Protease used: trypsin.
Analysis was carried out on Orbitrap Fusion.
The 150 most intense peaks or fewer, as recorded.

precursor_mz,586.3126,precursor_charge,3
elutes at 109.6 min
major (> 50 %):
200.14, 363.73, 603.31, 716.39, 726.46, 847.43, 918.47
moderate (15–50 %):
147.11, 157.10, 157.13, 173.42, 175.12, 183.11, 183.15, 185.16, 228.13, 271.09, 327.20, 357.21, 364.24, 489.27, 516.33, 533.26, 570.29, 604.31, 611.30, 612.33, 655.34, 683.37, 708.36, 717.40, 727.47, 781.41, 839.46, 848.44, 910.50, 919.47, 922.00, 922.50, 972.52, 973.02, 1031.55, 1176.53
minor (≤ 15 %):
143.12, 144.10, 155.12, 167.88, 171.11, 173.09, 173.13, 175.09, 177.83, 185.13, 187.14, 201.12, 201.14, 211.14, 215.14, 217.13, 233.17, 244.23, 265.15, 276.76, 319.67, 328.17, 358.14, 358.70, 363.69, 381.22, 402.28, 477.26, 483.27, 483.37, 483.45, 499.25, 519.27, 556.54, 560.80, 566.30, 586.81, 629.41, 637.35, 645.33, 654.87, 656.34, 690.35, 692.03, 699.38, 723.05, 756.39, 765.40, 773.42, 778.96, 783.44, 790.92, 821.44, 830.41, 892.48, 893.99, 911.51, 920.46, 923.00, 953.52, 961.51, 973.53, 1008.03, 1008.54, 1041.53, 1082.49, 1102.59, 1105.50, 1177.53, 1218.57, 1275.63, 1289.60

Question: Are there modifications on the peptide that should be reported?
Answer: No, none to report.

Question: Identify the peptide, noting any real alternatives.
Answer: VGAPGTTAALAMLNDQVK, 99%

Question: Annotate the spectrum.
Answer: 147.11: y1+, 157.10: b2+, 200.14: a3+, 201.14: a3+ iso1, 228.13: b3+, 357.21: y3-NH3+, 358.14: internal NDQ, 358.70: y6++, 489.27: y4+, 499.25: internal PGTTAA, 566.30: b7-H2O+, 603.31: y5+, 604.31: y5+ iso1, 655.34: b8+, 656.34: b8+ iso1, 708.36: b9-H2O+, 716.39: y6+, 717.40: y6+ iso1, 756.39: y15-H2O++, 765.40: y15++, 821.44: b10-H2O+, 830.41: y7-NH3+, 839.46: b10+, 847.43: y7+, 848.44: y7+ iso1, 892.48: b11-H2O+, 910.50: b11+, 911.51: b11+ iso1, 918.47: y8+, 919.47: y8+ iso1, 1031.55: y9+, 1041.53: b12+, 1102.59: y10+
Further peaks fit a co-eluting peptide: NLVATGNDIERDFGIPIVNKR/4 at m/z 586.07, with 175.12: y1+, 327.20: b3+, 516.33: y4+, 629.41: y5+, 726.46: y6+